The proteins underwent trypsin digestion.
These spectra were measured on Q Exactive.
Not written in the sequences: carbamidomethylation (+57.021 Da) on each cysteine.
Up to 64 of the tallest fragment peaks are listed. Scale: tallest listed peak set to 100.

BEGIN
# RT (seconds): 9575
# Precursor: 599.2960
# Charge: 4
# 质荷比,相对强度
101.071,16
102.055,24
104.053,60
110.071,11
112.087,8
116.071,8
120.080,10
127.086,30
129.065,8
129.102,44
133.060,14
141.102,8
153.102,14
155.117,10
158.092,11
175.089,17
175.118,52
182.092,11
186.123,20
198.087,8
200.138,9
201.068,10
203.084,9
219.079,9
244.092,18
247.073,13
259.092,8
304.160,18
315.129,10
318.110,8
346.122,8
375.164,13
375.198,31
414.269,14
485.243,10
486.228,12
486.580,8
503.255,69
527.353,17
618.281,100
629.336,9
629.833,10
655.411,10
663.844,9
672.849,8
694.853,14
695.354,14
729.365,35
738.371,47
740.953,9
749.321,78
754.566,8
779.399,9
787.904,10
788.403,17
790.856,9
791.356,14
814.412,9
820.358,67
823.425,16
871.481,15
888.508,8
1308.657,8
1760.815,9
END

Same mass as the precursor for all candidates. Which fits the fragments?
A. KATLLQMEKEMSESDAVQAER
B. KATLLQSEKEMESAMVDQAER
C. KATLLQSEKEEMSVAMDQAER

C, KATLLQSEKEEMSVAMDQAER.

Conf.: 0.99
Peak identities:
ion	m/z
Imm-Q	101.071
Imm-E	102.055
Imm-M	104.053
Imm-R-NH3	112.087
y1-NH3	158.092
int. AM-CO	175.089
y1	175.118
b2	200.138
int. MS-H2O	201.068
int. AM	203.084
int. MS	219.079
int. DQ	244.092
int. MD	247.073
int. EE	259.092
y2	304.160
int. DQA	315.129
int. AMD	318.110
y6²⁺	375.164
y3	375.198
b4	414.269
y4-H2O	485.243
y4-NH3	486.228
y4	503.255
b5	527.353
y5	618.281
b11²⁺	629.336
b11²⁺+i	629.833
b6	655.411
b12²⁺	694.853
b12²⁺+i	695.354
b13-H2O²⁺	729.365
b13²⁺	738.371
y6	749.321
b14²⁺	787.904
b14²⁺+i	788.403
b15-H2O²⁺	814.412
y7	820.358
b15²⁺	823.425
b8	871.481